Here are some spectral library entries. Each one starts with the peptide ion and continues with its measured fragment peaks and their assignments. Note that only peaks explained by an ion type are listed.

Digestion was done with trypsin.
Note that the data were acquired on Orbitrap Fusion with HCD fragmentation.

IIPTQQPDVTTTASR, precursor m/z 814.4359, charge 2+
175.119 22 y1
199.180 20 a2
309.156 24 int. PTQ-18
327.166 21 int. PTQ
455.225 32 int. PTQQ
636.326 7 y6
701.351 34 y13^2
735.397 10 y7
947.478 100 y9
1075.536 28 y10
1203.594 7 y11
1304.644 7 y12
1401.694 20 y13
Certainty: confident, 99%